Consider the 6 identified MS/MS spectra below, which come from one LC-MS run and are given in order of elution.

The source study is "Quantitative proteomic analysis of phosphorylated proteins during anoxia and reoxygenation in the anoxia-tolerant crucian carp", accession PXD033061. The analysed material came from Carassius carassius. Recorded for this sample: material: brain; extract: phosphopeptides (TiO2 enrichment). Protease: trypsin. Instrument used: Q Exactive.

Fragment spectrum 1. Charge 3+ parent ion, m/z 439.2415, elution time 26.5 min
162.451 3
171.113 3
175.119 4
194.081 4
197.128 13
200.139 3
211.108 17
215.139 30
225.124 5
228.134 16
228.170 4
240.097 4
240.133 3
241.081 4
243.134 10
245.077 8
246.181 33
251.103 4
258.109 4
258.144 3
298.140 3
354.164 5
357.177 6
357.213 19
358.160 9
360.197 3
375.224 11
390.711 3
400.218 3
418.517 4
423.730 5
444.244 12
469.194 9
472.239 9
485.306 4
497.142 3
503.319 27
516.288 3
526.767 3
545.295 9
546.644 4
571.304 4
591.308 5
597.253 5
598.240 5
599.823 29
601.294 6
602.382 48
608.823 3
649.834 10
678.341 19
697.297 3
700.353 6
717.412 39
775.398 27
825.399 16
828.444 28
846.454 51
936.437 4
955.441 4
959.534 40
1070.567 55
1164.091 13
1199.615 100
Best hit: VQELEDVKEVK
Conf.: confident
Interpreted peaks:
162.451 3 unassigned
171.113 3 unassigned
175.119 4 unassigned
194.081 4 unassigned
197.128 13 unassigned
200.139 3 a2
211.108 17 b2-NH3
215.139 30 EL-CO internal
225.124 5 EL-H2O internal
228.134 16 b2
228.170 4 y2-H2O
240.097 4 QE-H2O internal
240.133 3 KE-H2O internal
241.081 4 unassigned
243.134 10 EL internal
245.077 8 ED internal
246.181 33 y2
251.103 4 unassigned
258.109 4 QE internal
258.144 3 KE internal
298.140 3 unassigned
354.164 5 unassigned
357.177 6 b3
357.213 19 y3-H2O
358.160 9 LED internal
360.197 3 unassigned
375.224 11 y3
390.711 3 unassigned
400.218 3 unassigned
418.517 4 unassigned
423.730 5 y7++
444.244 12 unassigned
469.194 9 unassigned
472.239 9 EDVK internal
485.306 4 y4-H2O
497.142 3 unassigned
503.319 27 y4
516.288 3 unassigned
526.767 3 b9-H2O++
545.295 9 unassigned
546.644 4 unassigned
571.304 4 unassigned
591.308 5 unassigned
597.253 5 unassigned
598.240 5 unassigned
599.823 29 y10-H2O++
601.294 6 unassigned
602.382 48 y5
608.823 3 y10++
649.834 10 unassigned
678.341 19 unassigned
697.297 3 b6-NH3
700.353 6 unassigned
717.412 39 y6
775.398 27 unassigned
825.399 16 unassigned
828.444 28 y7-H2O
846.454 51 y7
936.437 4 unassigned
955.441 4 unassigned
959.534 40 y8
1070.567 55 y9-H2O
1164.091 13 unassigned
1199.615 100 y10-NH3

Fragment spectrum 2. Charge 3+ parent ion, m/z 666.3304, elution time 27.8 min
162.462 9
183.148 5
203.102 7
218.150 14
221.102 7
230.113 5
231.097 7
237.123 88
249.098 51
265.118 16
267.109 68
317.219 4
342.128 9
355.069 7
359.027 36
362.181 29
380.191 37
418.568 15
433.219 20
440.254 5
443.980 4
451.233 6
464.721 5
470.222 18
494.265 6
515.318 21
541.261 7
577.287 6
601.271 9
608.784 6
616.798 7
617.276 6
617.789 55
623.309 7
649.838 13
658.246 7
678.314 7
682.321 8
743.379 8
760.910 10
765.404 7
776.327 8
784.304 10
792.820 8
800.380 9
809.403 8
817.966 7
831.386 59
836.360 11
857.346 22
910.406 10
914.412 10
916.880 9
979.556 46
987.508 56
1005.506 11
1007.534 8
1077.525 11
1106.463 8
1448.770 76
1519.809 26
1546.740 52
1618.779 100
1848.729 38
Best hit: EHIAPEDKPAQVS(+79.97)PTVAK
Conf.: probable
Interpreted peaks:
162.462 9 unassigned
183.148 5 unassigned
203.102 7 unassigned
218.150 14 y2
221.102 7 unassigned
230.113 5 unassigned
231.097 7 unassigned
237.123 88 unassigned
249.098 51 b2-H2O
265.118 16 unassigned
267.109 68 b2
317.219 4 y3
342.128 9 PED internal
355.069 7 unassigned
359.027 36 unassigned
362.181 29 b3-H2O
380.191 37 b3
418.568 15 unassigned
433.219 20 b4-H2O
440.254 5 unassigned
443.980 4 unassigned
451.233 6 b4
464.721 5 unassigned
470.222 18 PEDK internal
494.265 6 unassigned
515.318 21 y5
541.261 7 unassigned
577.287 6 unassigned
601.271 9 unassigned
608.784 6 unassigned
616.798 7 unassigned
617.276 6 unassigned
617.789 55 unassigned
623.309 7 unassigned
649.838 13 unassigned
658.246 7 unassigned
678.314 7 unassigned
682.321 8 y6
743.379 8 unassigned
760.910 10 unassigned
765.404 7 unassigned
776.327 8 unassigned
784.304 10 unassigned
792.820 8 unassigned
800.380 9 y15-H2O++
809.403 8 y15++
817.966 7 unassigned
831.386 59 unassigned
836.360 11 unassigned
857.346 22 unassigned
910.406 10 unassigned
914.412 10 unassigned
916.880 9 unassigned
979.556 46 y10-H3PO4
987.508 56 unassigned
1005.506 11 unassigned
1007.534 8 unassigned
1077.525 11 y10
1106.463 8 unassigned
1448.770 76 y14-H3PO4
1519.809 26 y15-H3PO4
1546.740 52 y14
1618.779 100 unassigned
1848.729 38 unassigned

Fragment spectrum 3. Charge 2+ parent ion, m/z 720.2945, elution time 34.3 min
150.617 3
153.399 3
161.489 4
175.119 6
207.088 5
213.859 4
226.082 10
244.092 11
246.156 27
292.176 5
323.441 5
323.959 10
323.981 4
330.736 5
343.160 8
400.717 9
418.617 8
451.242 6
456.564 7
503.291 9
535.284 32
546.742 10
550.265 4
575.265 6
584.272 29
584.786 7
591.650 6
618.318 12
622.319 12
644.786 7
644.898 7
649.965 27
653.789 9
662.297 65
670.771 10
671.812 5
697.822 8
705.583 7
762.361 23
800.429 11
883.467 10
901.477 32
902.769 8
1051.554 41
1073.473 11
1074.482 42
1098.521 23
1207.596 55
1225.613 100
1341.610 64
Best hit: SSS(+79.97)VTS(+79.97)IDKEAR
Conf.: probable
Next best: S(+79.97)SSVTS(+79.97)IDKEAR, unlikely
Positional isomers that this scan does not fully resolve.
Interpreted peaks (best match):
150.617 3 unassigned
153.399 3 unassigned
161.489 4 unassigned
175.119 6 y1
207.088 5 unassigned
213.859 4 unassigned
226.082 10 unassigned
244.092 11 b3-H3PO4
246.156 27 y2
292.176 5 unassigned
323.441 5 unassigned
323.959 10 unassigned
323.981 4 unassigned
330.736 5 unassigned
343.160 8 b4-H3PO4
400.717 9 y7-H3PO4++
418.617 8 unassigned
451.242 6 y8-H3PO4++
456.564 7 unassigned
503.291 9 y4
535.284 32 unassigned
546.742 10 unassigned
550.265 4 unassigned
575.265 6 unassigned
584.272 29 y10-H3PO4++
584.786 7 unassigned
591.650 6 unassigned
618.318 12 y5
622.319 12 unassigned
644.786 7 unassigned
644.898 7 unassigned
649.965 27 unassigned
653.789 9 unassigned
662.297 65 unassigned
670.771 10 unassigned
671.812 5 unassigned
697.822 8 unassigned
705.583 7 unassigned
762.361 23 unassigned
800.429 11 y7-H3PO4
883.467 10 unassigned
901.477 32 y8-H3PO4
902.769 8 unassigned
1051.554 41 unassigned
1073.473 11 unassigned
1074.482 42 unassigned
1098.521 23 y9
1207.596 55 unassigned
1225.613 100 unassigned
1341.610 64 unassigned

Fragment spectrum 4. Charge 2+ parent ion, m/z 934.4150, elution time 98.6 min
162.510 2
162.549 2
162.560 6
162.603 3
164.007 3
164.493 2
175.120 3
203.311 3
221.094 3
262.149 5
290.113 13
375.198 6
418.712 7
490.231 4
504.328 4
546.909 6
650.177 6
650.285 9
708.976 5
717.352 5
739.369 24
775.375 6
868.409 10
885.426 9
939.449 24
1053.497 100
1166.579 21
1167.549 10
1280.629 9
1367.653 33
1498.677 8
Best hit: YGS(+79.97)LSNINAENSYLSR
Conf.: confident
Interpreted peaks:
162.510 2 unassigned
162.549 2 unassigned
162.560 6 unassigned
162.603 3 unassigned
164.007 3 unassigned
164.493 2 unassigned
175.120 3 y1
203.311 3 unassigned
221.094 3 b2
262.149 5 y2
290.113 13 b3-H3PO4
375.198 6 unassigned
418.712 7 unassigned
490.231 4 b5-H3PO4
504.328 4 unassigned
546.909 6 unassigned
650.177 6 unassigned
650.285 9 unassigned
708.976 5 unassigned
717.352 5 b7-H3PO4
739.369 24 y6
775.375 6 y14-H3PO4++
868.409 10 y7
885.426 9 precursor-H3PO4++
939.449 24 y8
1053.497 100 y9
1166.579 21 y10
1167.549 10 unassigned
1280.629 9 y11
1367.653 33 y12
1498.677 8 unassigned

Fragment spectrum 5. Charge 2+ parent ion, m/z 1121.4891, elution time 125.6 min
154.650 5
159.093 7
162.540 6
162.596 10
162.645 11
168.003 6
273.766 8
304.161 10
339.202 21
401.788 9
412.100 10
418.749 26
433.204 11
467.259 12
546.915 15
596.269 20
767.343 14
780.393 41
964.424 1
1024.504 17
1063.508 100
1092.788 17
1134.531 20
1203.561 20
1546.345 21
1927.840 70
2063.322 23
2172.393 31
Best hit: AGWPLQQC(+57.02)S(+79.97)APADLAYEER
Conf.: probable
Interpreted peaks:
154.650 5 unassigned
159.093 7 Imm-W
162.540 6 unassigned
162.596 10 unassigned
162.645 11 unassigned
168.003 6 unassigned
273.766 8 unassigned
304.161 10 y2
339.202 21 PLQ internal
401.788 9 unassigned
412.100 10 unassigned
418.749 26 unassigned
433.204 11 y3
467.259 12 PLQQ internal
546.915 15 unassigned
596.269 20 y4
767.343 14 unassigned
780.393 41 y6
964.424 1 y16++
1024.504 17 unassigned
1063.508 100 y9
1092.788 17 unassigned
1134.531 20 y10
1203.561 20 y11-H3PO4
1546.345 21 unassigned
1927.840 70 y16
2063.322 23 unassigned
2172.393 31 unassigned

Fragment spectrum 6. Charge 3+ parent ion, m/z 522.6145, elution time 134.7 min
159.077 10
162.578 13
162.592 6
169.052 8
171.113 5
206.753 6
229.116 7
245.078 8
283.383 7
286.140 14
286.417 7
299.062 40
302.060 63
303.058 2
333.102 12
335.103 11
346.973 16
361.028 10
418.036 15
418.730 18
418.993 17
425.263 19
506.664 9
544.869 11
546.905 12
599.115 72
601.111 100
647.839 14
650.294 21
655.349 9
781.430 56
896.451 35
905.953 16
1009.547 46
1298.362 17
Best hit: TGLDGILDGALDHLR
Conf.: probable
Interpreted peaks:
159.077 10 b2
162.578 13 unassigned
162.592 6 unassigned
169.052 8 unassigned
171.113 5 unassigned
206.753 6 unassigned
229.116 7 unassigned
245.078 8 unassigned
283.383 7 unassigned
286.140 14 GLD internal
286.417 7 unassigned
299.062 40 unassigned
302.060 63 unassigned
303.058 2 unassigned
333.102 12 unassigned
335.103 11 unassigned
346.973 16 unassigned
361.028 10 unassigned
418.036 15 unassigned
418.730 18 unassigned
418.993 17 unassigned
425.263 19 y3
506.664 9 unassigned
544.869 11 unassigned
546.905 12 unassigned
599.115 72 unassigned
601.111 100 unassigned
647.839 14 y12++
650.294 21 unassigned
655.349 9 unassigned
781.430 56 y7
896.451 35 y8
905.953 16 unassigned
1009.547 46 y9
1298.362 17 unassigned